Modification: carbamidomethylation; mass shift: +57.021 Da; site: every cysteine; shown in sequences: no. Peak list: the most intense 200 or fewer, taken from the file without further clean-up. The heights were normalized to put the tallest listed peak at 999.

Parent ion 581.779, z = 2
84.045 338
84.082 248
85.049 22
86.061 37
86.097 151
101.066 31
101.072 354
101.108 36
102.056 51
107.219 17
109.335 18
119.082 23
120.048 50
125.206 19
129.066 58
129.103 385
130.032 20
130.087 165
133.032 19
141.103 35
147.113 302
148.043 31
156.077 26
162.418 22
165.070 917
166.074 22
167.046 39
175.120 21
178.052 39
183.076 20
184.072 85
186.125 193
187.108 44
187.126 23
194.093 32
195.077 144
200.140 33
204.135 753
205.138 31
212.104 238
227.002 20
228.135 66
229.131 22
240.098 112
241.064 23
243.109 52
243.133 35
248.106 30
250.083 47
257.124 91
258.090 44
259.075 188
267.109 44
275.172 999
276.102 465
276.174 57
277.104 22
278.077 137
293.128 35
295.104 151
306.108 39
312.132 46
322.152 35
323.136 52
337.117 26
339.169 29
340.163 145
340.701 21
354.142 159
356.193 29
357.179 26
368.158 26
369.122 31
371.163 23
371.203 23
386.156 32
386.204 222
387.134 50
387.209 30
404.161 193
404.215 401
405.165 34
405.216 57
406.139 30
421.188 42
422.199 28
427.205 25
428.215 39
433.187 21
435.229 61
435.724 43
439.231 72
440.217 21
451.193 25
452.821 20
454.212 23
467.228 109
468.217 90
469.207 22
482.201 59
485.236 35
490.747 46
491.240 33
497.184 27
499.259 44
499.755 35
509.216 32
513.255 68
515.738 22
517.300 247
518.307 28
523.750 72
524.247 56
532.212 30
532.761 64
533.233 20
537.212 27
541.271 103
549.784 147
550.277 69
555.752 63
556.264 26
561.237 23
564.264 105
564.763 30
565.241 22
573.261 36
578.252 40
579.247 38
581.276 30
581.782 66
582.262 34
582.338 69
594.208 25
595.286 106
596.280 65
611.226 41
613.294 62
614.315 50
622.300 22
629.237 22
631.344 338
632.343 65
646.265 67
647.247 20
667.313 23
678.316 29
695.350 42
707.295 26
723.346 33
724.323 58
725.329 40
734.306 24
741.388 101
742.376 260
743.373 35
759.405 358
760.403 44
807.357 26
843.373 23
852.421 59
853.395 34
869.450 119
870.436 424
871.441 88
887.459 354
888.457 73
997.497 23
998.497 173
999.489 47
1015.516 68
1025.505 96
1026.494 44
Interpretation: M(ox)QQQNLEAGK (0.99)
Modifications: oxidation on M1; Chemical formula: C46H79N15O18S; Share of listed intensity explained: 66%; Bonds covered: 9 of 9; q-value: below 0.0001; Protein match: Vesicular-fusion protein sec17 (FUG_LOCUS356266, A0A4U9F9Y6); Residues: 136-145; Order not fixed by the main ion series: none
Labelled peaks: [(275.17, "y3"), (204.14, "y2"), (276.10, "b2"), (870.44, "y8-NH3"), (404.22, "y4"), (129.10, "y1-H2O"), (759.41, "y7"), (887.46, "y8"), (101.07, "Imm-Q"), (84.05, "Imm-E-H2O"), (631.34, "y6"), (147.11, "y1"), (742.38, "y7-NH3"), (84.08, "Imm-K-NH3"), (517.30, "y5"), (212.10, "b2-CH4SO"), (386.20, "y4-H2O"), (404.16, "b3"), (186.13, "y2-H2O"), (259.08, "b2-NH3"), (998.50, "y9-NH3"), (130.09, "y1-NH3"), (86.10, "Imm-L/I"), (549.78, "prec-CH4SO(2+)"), (340.16, "b3-CH4SO"), (869.45, "y8-H2O"), (741.39, "y7-H2O"), (257.12, "internal-QQ"), (871.44, "y8-NH3 M+1"), (888.46, "y8 M+1"), (1015.52, "y9"), (646.27, "b5"), (581.78, "prec(2+)"), (228.14, "internal-NL"), (632.34, "y6 M+1"), (435.23, "y8-H2O(2+)"), (129.07, "internal-AG"), (405.22, "y4 M+1"), (276.17, "y3 M+1"), (243.11, "internal-QN"), (102.06, "Imm-E"), (120.05, "a1"), (387.13, "b3-NH3"), (614.32, "y6-NH3"), (187.11, "y2-NH3"), (258.09, "b2-H2O"), (760.40, "y7 M+1"), (499.26, "y9-H2O(2+)"), (435.72, "y8-NH3(2+)"), (695.35, "b6-CH4SO"), (428.22, "internal-NLEA"), (101.11, "Imm-K"), (243.13, "internal-LE"), (485.24, "internal-QNLE"), (499.76, "y9-NH3(2+)"), (743.37, "y7-NH3 M+1"), (582.26, "b5-CH4SO"), (405.17, "b3 M+1"), (200.14, "internal-NL-CO"), (205.14, "y2 M+1"), (387.21, "y4-H2O M+1"), (248.11, "a2"), (339.17, "internal-NLE-H2O"), (356.19, "internal-QNL"), (518.31, "y5 M+1"), (357.18, "internal-NLE"), (371.20, "y7-H2O(2+)"), (187.13, "y2-H2O M+1"), (85.05, "Imm-E-H2O M+1"), (277.10, "b2 M+1"), (229.13, "internal-QQ-CO"), (629.24, "b5-NH3")]

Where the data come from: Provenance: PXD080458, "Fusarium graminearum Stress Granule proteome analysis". Source species: Fusarium graminearum. The sample: extract: stress granule-enriched fraction. Digested with trypsin. The data come from Q Exactive.